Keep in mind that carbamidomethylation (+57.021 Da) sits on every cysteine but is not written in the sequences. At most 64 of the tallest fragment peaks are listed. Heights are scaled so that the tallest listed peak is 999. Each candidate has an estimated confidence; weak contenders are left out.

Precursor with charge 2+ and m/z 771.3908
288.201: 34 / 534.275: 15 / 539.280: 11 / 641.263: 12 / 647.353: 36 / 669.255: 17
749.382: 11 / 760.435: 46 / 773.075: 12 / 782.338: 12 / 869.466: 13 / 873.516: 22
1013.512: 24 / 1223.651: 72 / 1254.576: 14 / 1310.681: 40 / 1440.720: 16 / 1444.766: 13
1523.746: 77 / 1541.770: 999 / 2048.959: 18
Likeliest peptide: TGGSDNHLILMDLR [90%]
Precursor mass error: +0.2 ppm; Backbone bonds with an ion: 6 of 13; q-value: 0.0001; Stretches of unproven order: G2-H7, M11-D12, L13-R14
Matched peaks: 288.201 -> y2 | 534.275 -> y4 | 641.263 -> a7 | 647.353 -> y5 | 669.255 -> b7 | 760.435 -> y6 | 782.338 -> b8 | 873.516 -> y7 | 1254.576 -> b12 | 1440.720 -> y13 | 1541.770 -> precursor

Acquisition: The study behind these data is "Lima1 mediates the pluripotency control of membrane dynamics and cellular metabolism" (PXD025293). Sample species: Mus musculus. Sample details: treatment: proximity-dependent biotinylation of Lima1 interactors; extract: anti-biotin antibody enrichment of biotinylated peptides. Digestion was done with trypsin. Recorded on timsTOF Pro. The software merged each recognised isotope cluster into one peak at charge 1.